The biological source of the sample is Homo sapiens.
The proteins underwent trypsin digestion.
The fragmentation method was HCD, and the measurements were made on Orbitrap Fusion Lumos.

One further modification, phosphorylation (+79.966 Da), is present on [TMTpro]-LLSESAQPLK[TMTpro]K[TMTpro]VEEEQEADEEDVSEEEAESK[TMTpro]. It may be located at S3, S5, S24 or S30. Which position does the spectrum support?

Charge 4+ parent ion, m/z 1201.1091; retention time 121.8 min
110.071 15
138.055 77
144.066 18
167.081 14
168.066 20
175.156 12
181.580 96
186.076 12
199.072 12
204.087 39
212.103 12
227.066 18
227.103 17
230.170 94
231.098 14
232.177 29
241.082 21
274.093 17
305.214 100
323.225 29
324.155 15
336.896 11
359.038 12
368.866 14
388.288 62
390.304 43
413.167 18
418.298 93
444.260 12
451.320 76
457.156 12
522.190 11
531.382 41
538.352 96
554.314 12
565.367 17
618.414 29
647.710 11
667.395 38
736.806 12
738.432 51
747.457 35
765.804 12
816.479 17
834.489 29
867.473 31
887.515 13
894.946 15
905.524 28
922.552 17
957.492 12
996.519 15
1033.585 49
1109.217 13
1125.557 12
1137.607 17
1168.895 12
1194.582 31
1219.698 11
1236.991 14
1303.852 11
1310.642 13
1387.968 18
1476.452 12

Localized to S24: [TMTpro]-LLSESAQPLK[TMTpro]K[TMTpro]VEEEQEADEEDVS[Phospho]EEEAESK[TMTpro]. The assignment to S24 agrees with y2 at 538.352, y3 at 667.395 and y4 at 738.432, while the assignment to S30 does not. With the modification on S24 there is a fit to b5 at 834.489, b6 at 905.524 and b7 at 1033.585; with it on S5 there is not. Ion(s) b4 at 747.457, b5 at 834.489 and b7 at 1033.585: match for S24, no match for S3.

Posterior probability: 0.99
Assigned peaks: y1 at 451.320, y2 at 538.352, y3 at 667.395, y4 at 738.432, y5 at 867.473, y6 at 996.519, y7 at 1125.557, b1 at 418.298, b2 at 531.382, b3 at 618.414, b4 at 747.457, b5 at 834.489, b6 at 905.524, b7 at 1033.585, b22+++ at 1137.607, y8-H3PO4 at 1194.582, b5-H2O at 816.479, b6-H2O at 887.515, a1 at 390.304, int(PLK[TMTpro]K[TMTpro]VE) at 1303.852, intact tag at 305.214